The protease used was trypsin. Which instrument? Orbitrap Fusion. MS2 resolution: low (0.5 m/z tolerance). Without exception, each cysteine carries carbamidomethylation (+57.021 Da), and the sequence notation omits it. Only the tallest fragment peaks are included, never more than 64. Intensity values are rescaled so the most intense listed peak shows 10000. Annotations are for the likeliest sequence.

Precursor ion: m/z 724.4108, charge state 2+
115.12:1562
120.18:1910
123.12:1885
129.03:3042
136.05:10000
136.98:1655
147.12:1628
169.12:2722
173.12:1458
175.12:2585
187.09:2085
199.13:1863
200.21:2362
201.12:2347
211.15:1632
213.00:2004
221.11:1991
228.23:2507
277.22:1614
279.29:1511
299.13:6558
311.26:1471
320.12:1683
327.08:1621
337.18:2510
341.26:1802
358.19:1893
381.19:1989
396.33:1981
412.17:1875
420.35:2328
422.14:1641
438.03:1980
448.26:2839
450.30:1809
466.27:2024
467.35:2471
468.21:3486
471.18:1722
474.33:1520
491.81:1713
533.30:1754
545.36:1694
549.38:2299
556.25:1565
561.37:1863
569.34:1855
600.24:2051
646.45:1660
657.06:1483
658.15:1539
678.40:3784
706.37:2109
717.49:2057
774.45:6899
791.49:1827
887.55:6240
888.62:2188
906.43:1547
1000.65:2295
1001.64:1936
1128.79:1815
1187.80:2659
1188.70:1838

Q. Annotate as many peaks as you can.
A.
- 774.45: y8+
- 887.55: y9+
- 129.03: y1-H2O+
- 448.26: b4+
- 420.35: a4+
- 1000.65: y10+
- 888.62: y9+ iso1
- 717.49: y7+
- 221.11: b2+
- 561.37: b5+
- 1128.79: y11+
- 533.30: a5+
- 545.36: y5+
- 320.12: b3+
- 646.45: y6+
- 147.12: y1+

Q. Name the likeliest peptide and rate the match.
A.
  YGVQIIGATVDAIK [very high]

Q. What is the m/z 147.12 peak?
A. Peak m/z 147.12 -> y1+: the last residue (K), charge 1+.